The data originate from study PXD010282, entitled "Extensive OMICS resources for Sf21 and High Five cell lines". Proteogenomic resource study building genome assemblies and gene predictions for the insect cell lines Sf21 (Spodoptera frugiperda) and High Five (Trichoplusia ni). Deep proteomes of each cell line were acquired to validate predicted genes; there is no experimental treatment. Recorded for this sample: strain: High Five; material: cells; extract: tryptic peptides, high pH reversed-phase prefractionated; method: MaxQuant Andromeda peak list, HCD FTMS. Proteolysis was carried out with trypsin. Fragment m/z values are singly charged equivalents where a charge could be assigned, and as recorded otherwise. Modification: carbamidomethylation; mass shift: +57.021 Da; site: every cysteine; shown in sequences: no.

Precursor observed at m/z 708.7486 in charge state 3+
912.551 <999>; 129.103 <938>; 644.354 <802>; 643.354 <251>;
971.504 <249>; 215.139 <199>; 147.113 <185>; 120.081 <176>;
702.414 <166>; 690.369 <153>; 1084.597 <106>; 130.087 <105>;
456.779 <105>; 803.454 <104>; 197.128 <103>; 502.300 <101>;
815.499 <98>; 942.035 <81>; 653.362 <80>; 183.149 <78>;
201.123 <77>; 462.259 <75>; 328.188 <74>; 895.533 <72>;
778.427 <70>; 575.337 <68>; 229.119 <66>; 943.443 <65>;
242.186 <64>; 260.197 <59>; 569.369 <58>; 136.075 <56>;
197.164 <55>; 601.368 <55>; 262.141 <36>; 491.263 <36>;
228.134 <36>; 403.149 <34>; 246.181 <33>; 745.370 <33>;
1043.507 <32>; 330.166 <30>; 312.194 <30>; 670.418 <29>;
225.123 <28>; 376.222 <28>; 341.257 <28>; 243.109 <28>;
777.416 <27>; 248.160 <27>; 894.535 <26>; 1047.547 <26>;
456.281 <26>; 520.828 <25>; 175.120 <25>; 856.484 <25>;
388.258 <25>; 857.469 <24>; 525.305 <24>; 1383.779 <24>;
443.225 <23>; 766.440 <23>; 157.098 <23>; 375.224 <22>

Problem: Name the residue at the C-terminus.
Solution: K, that is, lysine.

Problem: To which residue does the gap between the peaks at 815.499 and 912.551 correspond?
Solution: Difference 97.052, in line with proline (P) (residue mass 97.053).

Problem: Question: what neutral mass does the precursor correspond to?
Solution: The m/z less the proton mass (1.00728), all multiplied by 3, is 2123.224 Da.

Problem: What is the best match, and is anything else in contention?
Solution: KLVDLTADDLKPLTVNQIK [99%]

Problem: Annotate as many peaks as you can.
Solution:
m/z 147.11: y1
m/z 260.20: y2
m/z 388.26: y3
m/z 502.30: y4
m/z 601.37: y5
m/z 702.41: y6
m/z 815.50: y7
m/z 912.55: y8
m/z 456.78: y8 2+
m/z 520.83: y9 2+
m/z 1383.78: y12
m/z 778.43: y14 2+
m/z 942.04: y17 2+
m/z 242.19: b2
m/z 341.26: b3
m/z 456.28: b4
m/z 569.37: b5
m/z 670.42: b6
m/z 856.48: b8
m/z 971.50: b9
m/z 1084.60: b10
m/z 129.10: y1-H2O
m/z 130.09: y1-NH3
m/z 894.54: y8-H2O
m/z 895.53: y8-NH3
m/z 803.45: b15-NH3 2+
m/z 197.13: internal LT-H2O
m/z 201.12: internal TV
m/z 215.14: internal LT
m/z 229.12: internal DL
m/z 243.11: internal NQ
m/z 312.19: internal PLT
m/z 328.19: internal LVD
m/z 330.17: internal DLT
m/z 403.15: internal TADD
m/z 443.23: internal TVNQ
m/z 525.31: internal PLTVN
m/z 653.36: internal PLTVNQ

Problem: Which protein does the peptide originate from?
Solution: serine--tRNA ligase (SFRICE_019475, A0A2H1WKB7, Spodoptera frugiperda), residues 88 to 106; number of other genes with the same peptide: 2.

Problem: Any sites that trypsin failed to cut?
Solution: Count: 1. Location: after K1.

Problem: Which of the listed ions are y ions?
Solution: y1, y2, y3, y4, y5, y6, y7, y8, y9, y12, y14 and y17.